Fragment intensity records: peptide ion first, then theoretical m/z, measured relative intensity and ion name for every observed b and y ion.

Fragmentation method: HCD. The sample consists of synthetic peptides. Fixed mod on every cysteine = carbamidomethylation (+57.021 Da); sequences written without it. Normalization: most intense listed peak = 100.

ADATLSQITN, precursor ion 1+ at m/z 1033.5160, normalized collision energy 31
800.415 ; intensité 35 "b8"
687.331 ; intensité 64 "b7"
559.272 ; intensité 29 "b6"
475.251 ; intensité 14 "y4"
472.240 ; intensité 88 "b5"
359.156 ; intensité 100 "b4"
347.193 ; intensité 20 "y3"
258.108 ; intensité 34 "b3"
234.108 ; intensité 68 "y2"
187.071 ; intensité 20 "b2"
133.061 ; intensité 19 "y1"

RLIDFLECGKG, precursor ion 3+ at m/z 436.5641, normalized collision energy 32
758.456 ; intensité 7 "b6"
663.313 ; intensité 7 "y6"
645.372 ; intensité 56 "b5"
550.229 ; intensité 26 "y5"
498.303 ; intensité 100 "b4"
421.186 ; intensité 21 "y4"
383.277 ; intensité 4 "b3"
270.192 ; intensité 5 "b2"
261.156 ; intensité 15 "y3"
211.097 ; intensité 2 "y4++"
204.134 ; intensité 9 "y2"

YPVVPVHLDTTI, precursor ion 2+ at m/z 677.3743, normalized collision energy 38
1190.678 ; intensité 2 "y11"
1093.625 ; intensité 6 "y10"
994.557 ; intensité 25 "y9"
895.488 ; intensité 45 "y8"
798.436 ; intensité 4 "y7"
792.440 ; intensité 2 "b7"
699.367 ; intensité 45 "y6"
655.381 ; intensité 5 "b6"
562.308 ; intensité 69 "y5"
556.313 ; intensité 1 "b5"
510.779 ; intensité 2 "b9++"
459.260 ; intensité 20 "b4"
396.724 ; intensité 6 "b7++"
360.192 ; intensité 48 "b3"
261.123 ; intensité 100 "b2"
233.150 ; intensité 15 "y2"
132.102 ; intensité 13 "y1"

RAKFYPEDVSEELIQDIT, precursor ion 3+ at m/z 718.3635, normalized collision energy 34
1564.764 ; intensité 5 "b13"
1451.680 ; intensité 13 "b12"
1322.638 ; intensité 6 "b11"
1193.595 ; intensité 4 "b10"
1106.563 ; intensité 9 "b9"
1007.495 ; intensité 18 "b8"
960.971 ; intensité 9 "b16++"
839.428 ; intensité 5 "b14++"
782.886 ; intensité 37 "b13++"
726.344 ; intensité 100 "b12++"
666.372 ; intensité 25 "b5"
661.822 ; intensité 23 "b11++"
597.301 ; intensité 13 "b10++"
553.785 ; intensité 14 "b9++"
504.251 ; intensité 7 "b8++"
503.309 ; intensité 4 "b4"
356.240 ; intensité 5 "b3"
233.150 ; intensité 7 "y2"
228.146 ; intensité 2 "b2"
120.066 ; intensité 14 "y1"

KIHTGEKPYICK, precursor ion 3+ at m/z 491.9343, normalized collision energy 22
1095.550 ; intensité 2 "y9"
808.439 ; intensité 1 "y6"
794.452 ; intensité 17 "b7"
680.344 ; intensité 51 "y5"
673.350 ; intensité 84 "y11++"
666.357 ; intensité 13 "b6"
664.345 ; intensité 24 "b11++"
616.808 ; intensité 100 "y10++"
584.330 ; intensité 22 "b10++"
583.291 ; intensité 7 "y4"
548.279 ; intensité 31 "y9++"
537.314 ; intensité 2 "b5"
527.788 ; intensité 4 "b9++"
497.755 ; intensité 13 "y8++"
469.244 ; intensité 2 "y7++"
420.228 ; intensité 5 "y3"
404.723 ; intensité 11 "y6++"
397.730 ; intensité 78 "b7++"
379.245 ; intensité 12 "b3"
340.675 ; intensité 92 "y5++"
333.682 ; intensité 2 "b6++"
307.143 ; intensité 10 "y2"
269.161 ; intensité 1 "b5++"
242.186 ; intensité 12 "b2"
147.113 ; intensité 9 "y1"

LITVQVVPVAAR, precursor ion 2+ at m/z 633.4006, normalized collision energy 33
1152.710 ; intensité 1 "y11"
1039.626 ; intensité 42 "y10"
938.578 ; intensité 23 "y9"
839.510 ; intensité 93 "y8"
753.487 ; intensité 1 "b7"
711.451 ; intensité 68 "y7"
654.419 ; intensité 3 "b6"
612.383 ; intensité 70 "y6"
576.859 ; intensité 1 "y11++"
555.350 ; intensité 4 "b5"
520.317 ; intensité 2 "y10++"
513.314 ; intensité 100 "y5"
469.793 ; intensité 1 "y9++"
427.292 ; intensité 5 "b4"
420.259 ; intensité 6 "y8++"
416.262 ; intensité 2 "y4"
356.229 ; intensité 1 "y7++"
328.223 ; intensité 48 "b3"
317.193 ; intensité 5 "y3"
306.695 ; intensité 1 "y6++"
246.156 ; intensité 3 "y2"
227.175 ; intensité 62 "b2"
175.119 ; intensité 10 "y1"

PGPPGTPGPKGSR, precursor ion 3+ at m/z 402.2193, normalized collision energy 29
953.516 ; intensité 24 "y10"
856.464 ; intensité 7 "y9"
698.394 ; intensité 36 "y7"
601.342 ; intensité 4 "y6"
554.299 ; intensité 58 "y12++"
544.320 ; intensité 5 "y5"
525.788 ; intensité 54 "y11++"
507.256 ; intensité 5 "b6"
477.262 ; intensité 100 "y10++"
428.735 ; intensité 8 "y9++"
400.225 ; intensité 4 "y8++"
349.701 ; intensité 30 "y7++"
319.172 ; intensité 5 "y3"
272.664 ; intensité 3 "y5++"
252.134 ; intensité 6 "b3"
175.119 ; intensité 8 "y1"
155.081 ; intensité 38 "b2"

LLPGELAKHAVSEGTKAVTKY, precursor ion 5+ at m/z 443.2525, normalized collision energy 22
695.870 ; intensité 10 "y13++"
662.693 ; intensité 12 "y19+++"
630.342 ; intensité 62 "y18+++"
627.340 ; intensité 23 "y12++"
611.335 ; intensité 10 "y17+++"
591.822 ; intensité 13 "y11++"
581.329 ; intensité 14 "y5"
568.321 ; intensité 11 "y16+++"
542.288 ; intensité 28 "y10++"
530.626 ; intensité 9 "y15+++"
510.292 ; intensité 7 "y4"
506.947 ; intensité 3 "y14+++"
498.772 ; intensité 2 "y9++"
464.249 ; intensité 70 "y13+++"
434.250 ; intensité 21 "y8++"
411.224 ; intensité 9 "y3"
405.740 ; intensité 1 "y7++"
355.216 ; intensité 4 "y6++"
310.176 ; intensité 3 "y2"
291.168 ; intensité 2 "y5++"
227.175 ; intensité 100 "b2"
182.081 ; intensité 29 "y1"

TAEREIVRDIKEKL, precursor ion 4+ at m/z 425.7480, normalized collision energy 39
799.431 ; intensité 8 "b7"
720.894 ; intensité 5 "b12++"
700.362 ; intensité 13 "b6"
656.373 ; intensité 94 "b11++"
587.278 ; intensité 12 "b5"
535.783 ; intensité 93 "b9++"
533.646 ; intensité 26 "y13+++"
517.334 ; intensité 80 "y4"
509.967 ; intensité 12 "y12+++"
500.811 ; intensité 14 "y8++"
478.270 ; intensité 36 "b8++"
458.236 ; intensité 22 "b4"
451.277 ; intensité 5 "y7++"
437.917 ; intensité 3 "b11+++"
389.239 ; intensité 30 "y3"
350.685 ; intensité 2 "b6++"
315.713 ; intensité 31 "y5++"
302.135 ; intensité 2 "b3"
294.143 ; intensité 2 "b5++"
260.197 ; intensité 100 "y2"
259.171 ; intensité 6 "y4++"
229.622 ; intensité 4 "b4++"
173.092 ; intensité 85 "b2"
132.102 ; intensité 85 "y1"

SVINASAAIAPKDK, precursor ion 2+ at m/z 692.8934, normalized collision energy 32
1198.679 ; intensité 25 "y12"
1085.595 ; intensité 68 "y11"
971.552 ; intensité 44 "y10"
900.515 ; intensité 76 "y9"
898.499 ; intensité 1 "b10"
827.462 ; intensité 1 "b9"
813.483 ; intensité 31 "y8"
742.446 ; intensité 33 "y7"
714.378 ; intensité 5 "b8"
671.409 ; intensité 24 "y6"
649.377 ; intensité 3 "y13++"
643.341 ; intensité 1 "b7"
599.843 ; intensité 28 "y12++"
572.304 ; intensité 3 "b6"
558.325 ; intensité 53 "y5"
543.301 ; intensité 13 "y11++"
487.287 ; intensité 100 "y4"
486.280 ; intensité 5 "y10++"
485.272 ; intensité 16 "b5"
414.235 ; intensité 11 "b4"
390.235 ; intensité 5 "y3"
300.192 ; intensité 13 "b3"
262.140 ; intensité 10 "y2"
187.108 ; intensité 50 "b2"
147.113 ; intensité 4 "y1"

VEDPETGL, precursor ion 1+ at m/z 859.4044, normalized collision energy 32
728.310 ; intensité 7 "b7"
671.288 ; intensité 17 "b6"
631.293 ; intensité 12 "y6"
570.241 ; intensité 19 "b5"
516.266 ; intensité 100 "y5"
441.198 ; intensité 11 "b4"
419.214 ; intensité 5 "y4"
344.145 ; intensité 46 "b3"
290.171 ; intensité 36 "y3"
229.118 ; intensité 16 "b2"
189.123 ; intensité 12 "y2"
132.102 ; intensité 5 "y1"

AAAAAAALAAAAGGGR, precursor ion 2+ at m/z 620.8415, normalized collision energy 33
1027.564 ; intensité 11 "y13"
956.527 ; intensité 40 "y12"
885.490 ; intensité 64 "y11"
814.453 ; intensité 78 "y10"
743.416 ; intensité 80 "y9"
682.388 ; intensité 10 "b9"
630.332 ; intensité 100 "y8"
611.351 ; intensité 23 "b8"
559.295 ; intensité 56 "y7"
498.267 ; intensité 33 "b7"
488.258 ; intensité 43 "y6"
427.230 ; intensité 47 "b6"
417.220 ; intensité 38 "y5"
356.193 ; intensité 56 "b5"
346.183 ; intensité 21 "y4"
289.162 ; intensité 6 "y3"
285.156 ; intensité 68 "b4"
214.119 ; intensité 67 "b3"
175.119 ; intensité 30 "y1"
143.081 ; intensité 27 "b2"

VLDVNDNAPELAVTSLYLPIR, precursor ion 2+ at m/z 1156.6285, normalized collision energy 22
1928.001 ; intensité 12 "b18"
1886.002 ; intensité 4 "y17"
1814.917 ; intensité 13 "b17"
1656.932 ; intensité 8 "y15"
1651.854 ; intensité 7 "b16"
1542.889 ; intensité 11 "y14"
1471.852 ; intensité 100 "y13"
1451.738 ; intensité 3 "b14"
1374.799 ; intensité 3 "y12"
1350.690 ; intensité 10 "b13"
1251.622 ; intensité 9 "b12"
1245.757 ; intensité 3 "y11"
1180.584 ; intensité 8 "b11"
1132.672 ; intensité 21 "y10"
1067.500 ; intensité 2 "b10"
1061.635 ; intensité 15 "y9"
1050.552 ; intensité 4 "y19++"
993.039 ; intensité 7 "y18++"
962.567 ; intensité 23 "y8"
943.505 ; intensité 9 "y17++"
861.519 ; intensité 11 "y7"
841.405 ; intensité 42 "b8"
774.487 ; intensité 4 "y6"
770.368 ; intensité 8 "b7"
661.403 ; intensité 18 "y5"
656.325 ; intensité 3 "b6"
541.298 ; intensité 3 "b5"
498.340 ; intensité 22 "y4"
427.255 ; intensité 3 "b4"
385.256 ; intensité 54 "y3"
328.187 ; intensité 3 "b3"
175.119 ; intensité 3 "y1"

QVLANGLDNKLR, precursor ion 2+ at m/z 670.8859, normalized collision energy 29
1212.706 ; intensité 4 "y11"
1113.637 ; intensité 100 "y10"
1000.553 ; intensité 79 "y9"
929.516 ; intensité 77 "y8"
815.473 ; intensité 50 "y7"
758.452 ; intensité 7 "y6"
645.368 ; intensité 24 "y5"
606.857 ; intensité 13 "y11++"
557.322 ; intensité 58 "y10++"
530.341 ; intensité 27 "y4"
526.298 ; intensité 6 "b5"
500.780 ; intensité 22 "y9++"
465.262 ; intensité 18 "y8++"
412.255 ; intensité 10 "b4"
341.218 ; intensité 31 "b3"
288.203 ; intensité 12 "y2"
228.134 ; intensité 60 "b2"
175.119 ; intensité 50 "y1"